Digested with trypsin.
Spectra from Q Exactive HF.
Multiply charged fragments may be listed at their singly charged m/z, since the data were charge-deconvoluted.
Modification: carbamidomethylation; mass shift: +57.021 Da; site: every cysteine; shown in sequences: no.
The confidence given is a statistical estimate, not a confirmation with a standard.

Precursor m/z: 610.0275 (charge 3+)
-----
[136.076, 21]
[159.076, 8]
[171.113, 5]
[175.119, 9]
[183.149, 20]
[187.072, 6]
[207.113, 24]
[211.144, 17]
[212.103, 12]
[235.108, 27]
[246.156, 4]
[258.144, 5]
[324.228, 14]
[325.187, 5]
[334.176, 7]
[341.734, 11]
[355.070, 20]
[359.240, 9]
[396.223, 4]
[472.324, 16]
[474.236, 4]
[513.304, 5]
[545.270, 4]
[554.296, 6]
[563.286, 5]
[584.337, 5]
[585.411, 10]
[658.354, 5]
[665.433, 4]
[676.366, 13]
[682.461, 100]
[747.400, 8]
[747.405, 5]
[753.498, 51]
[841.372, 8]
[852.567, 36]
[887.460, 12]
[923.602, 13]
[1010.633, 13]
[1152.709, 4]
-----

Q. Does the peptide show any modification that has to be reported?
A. No.

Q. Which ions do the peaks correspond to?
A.
175.119 → y1
246.156 → y2
359.240 → y3
472.324 → y4
585.411 → y5
682.461 → y6
341.734 → y6++
753.498 → y7
852.567 → y8
923.602 → y9
1010.633 → y10
1152.709 → y12
235.108 → b2
334.176 → b3
563.286 → b6
676.366 → b7
747.405 → b8
665.433 → y6-NH3
474.236 → b5-H2O
545.270 → b6-H2O
658.354 → b7-H2O
887.460 → b10-H2O
207.113 → a2
159.076 → int AS
171.113 → int AV
183.149 → int PL-CO
211.144 → int PL
258.144 → int VAS
324.228 → int PLL
136.076 → immonium Y

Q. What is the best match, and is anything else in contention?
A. YAVASALAASAVAPLLLAR
Confidence in the match: high

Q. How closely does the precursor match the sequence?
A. Expected m/z 610.0279; deviation -0.6 ppm.

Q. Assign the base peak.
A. The identity of the m/z 682.461 peak is y6: the last 6 residues (PLLLAR), charge 1+.

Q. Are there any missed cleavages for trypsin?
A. No site was missed.

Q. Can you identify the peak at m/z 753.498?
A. That's y7 at m/z 753.498, in other words the last 7 residues (APLLLAR), charge 1+.